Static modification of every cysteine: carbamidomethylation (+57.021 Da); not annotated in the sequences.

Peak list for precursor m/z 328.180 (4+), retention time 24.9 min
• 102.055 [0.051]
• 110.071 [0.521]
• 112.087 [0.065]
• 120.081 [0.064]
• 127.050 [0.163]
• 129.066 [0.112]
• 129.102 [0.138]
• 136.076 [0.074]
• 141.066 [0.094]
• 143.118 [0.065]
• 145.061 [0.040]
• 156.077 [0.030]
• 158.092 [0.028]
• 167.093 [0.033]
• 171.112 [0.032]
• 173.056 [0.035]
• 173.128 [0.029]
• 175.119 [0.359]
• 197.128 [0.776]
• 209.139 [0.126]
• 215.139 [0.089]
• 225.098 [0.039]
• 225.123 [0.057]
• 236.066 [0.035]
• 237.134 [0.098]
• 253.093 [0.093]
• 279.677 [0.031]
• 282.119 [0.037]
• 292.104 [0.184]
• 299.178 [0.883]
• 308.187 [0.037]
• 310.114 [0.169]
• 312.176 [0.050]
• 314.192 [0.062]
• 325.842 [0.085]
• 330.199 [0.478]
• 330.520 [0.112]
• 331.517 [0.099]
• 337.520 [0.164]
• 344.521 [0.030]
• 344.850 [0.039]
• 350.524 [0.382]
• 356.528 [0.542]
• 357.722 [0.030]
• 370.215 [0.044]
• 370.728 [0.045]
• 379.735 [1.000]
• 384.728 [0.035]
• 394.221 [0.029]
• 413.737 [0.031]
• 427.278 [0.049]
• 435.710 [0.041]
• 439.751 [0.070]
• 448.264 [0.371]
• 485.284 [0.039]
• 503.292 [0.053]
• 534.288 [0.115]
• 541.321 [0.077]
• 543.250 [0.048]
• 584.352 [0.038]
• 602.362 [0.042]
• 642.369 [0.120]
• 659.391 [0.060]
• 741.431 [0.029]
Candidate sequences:
- ELGDHVTNLRR, probability 0.99
Mods: none | Elemental formula: C54H92N20O18 | Calculated monoisotopic mass: 1308.6898 Da | Explained intensity: 67% | Bonds covered: 8 of 10 | Neutral mass: 1308.691 Da | Stretches of unproven order: N8-R10
Peaks accounted for:
a1	102.055
imm H	110.071
imm R-NH3	112.087
LG-CO internal	143.118
GD-CO internal	145.061
y1-NH3	158.092
LG internal	171.112
GD internal	173.056
y1	175.119
HV-CO internal	209.139
a2	215.139
DH-CO internal	225.098
b2-H2O	225.123
HV internal	237.134
DH internal	253.093
y4²⁺	279.677
y7³⁺	299.178
GDH internal	310.114
y2-NH3	314.192
y5²⁺	330.199
y8³⁺	337.520
y9³⁺	356.528
y6-H2O²⁺	370.728
y6²⁺	379.735
y10³⁺	394.221
y3-NH3	427.278
y7-NH3²⁺	439.751
y7²⁺	448.264
TNLR internal	485.284
y9²⁺	534.288
y4-NH3	541.321
y5-NH3	642.369
y5	659.391
y6-NH3	741.431

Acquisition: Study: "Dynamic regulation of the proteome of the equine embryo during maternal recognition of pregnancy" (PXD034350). The sample was sourced from Equus caballus. Conditions of this sample: material: embryo (conceptus). The digesting enzyme was trypsin. MS/MS on Q Exactive HF, fragmentation by HCD.